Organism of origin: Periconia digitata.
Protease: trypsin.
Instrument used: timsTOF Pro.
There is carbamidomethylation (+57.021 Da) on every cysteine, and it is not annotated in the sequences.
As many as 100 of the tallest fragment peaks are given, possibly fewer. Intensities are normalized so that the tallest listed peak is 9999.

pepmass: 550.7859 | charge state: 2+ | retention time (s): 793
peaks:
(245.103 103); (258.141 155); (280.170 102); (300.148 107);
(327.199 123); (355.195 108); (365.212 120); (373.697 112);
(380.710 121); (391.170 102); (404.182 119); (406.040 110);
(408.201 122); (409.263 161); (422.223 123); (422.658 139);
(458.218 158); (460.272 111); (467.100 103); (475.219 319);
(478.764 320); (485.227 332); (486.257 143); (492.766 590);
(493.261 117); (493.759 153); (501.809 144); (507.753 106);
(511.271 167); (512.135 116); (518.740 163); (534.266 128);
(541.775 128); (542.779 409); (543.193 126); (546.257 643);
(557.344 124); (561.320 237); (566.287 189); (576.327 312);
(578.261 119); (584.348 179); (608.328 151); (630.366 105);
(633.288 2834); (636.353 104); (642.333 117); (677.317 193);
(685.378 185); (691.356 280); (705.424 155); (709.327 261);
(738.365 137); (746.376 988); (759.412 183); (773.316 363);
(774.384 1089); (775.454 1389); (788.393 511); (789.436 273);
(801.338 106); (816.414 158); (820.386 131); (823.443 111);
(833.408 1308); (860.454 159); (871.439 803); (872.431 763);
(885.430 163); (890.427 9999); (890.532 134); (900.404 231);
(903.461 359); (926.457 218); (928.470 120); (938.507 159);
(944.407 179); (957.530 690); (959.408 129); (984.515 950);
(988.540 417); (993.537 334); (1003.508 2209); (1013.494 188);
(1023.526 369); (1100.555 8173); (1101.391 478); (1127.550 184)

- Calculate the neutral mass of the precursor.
  In daltons, 1099.557, from (m/z − 1.00728) × 2.

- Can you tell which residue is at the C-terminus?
  Arginine (R)

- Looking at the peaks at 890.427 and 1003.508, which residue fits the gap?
  The observed gap, 113.081, agrees with the residue mass of leucine or isoleucine (L/I), 113.084.

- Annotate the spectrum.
  258.141 (int(IGS)), 327.199 (a4), 355.195 (b4), 373.697 (y7^2+), 404.182 (y3), 408.201 (y8-H2O^2+), 475.219 (y4), 493.261 (y10-H2O^2+), 541.775 (precursor-H2O^2+), 546.257 (y5), 608.328 (b7-H2O), 633.288 (y6), 746.376 (y7), 833.408 (y8), 872.431 (y9-H2O), 890.427 (y9), 926.457 (b10), 1003.508 (y10), 1100.555 (precursor)

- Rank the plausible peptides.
  1. PIGSLSAANDR, probability 99%

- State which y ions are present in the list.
  y3, y4, y5, y6, y7, y8, y9 and y10.

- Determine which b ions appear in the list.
  b4 and b10.

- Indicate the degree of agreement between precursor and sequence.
  Error in ppm: -4.5 (calculated m/z 550.7884).

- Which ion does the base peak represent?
  The annotation at m/z 890.427 is y9, which stands for the last 9 residues (GSLSAANDR), charge 1+.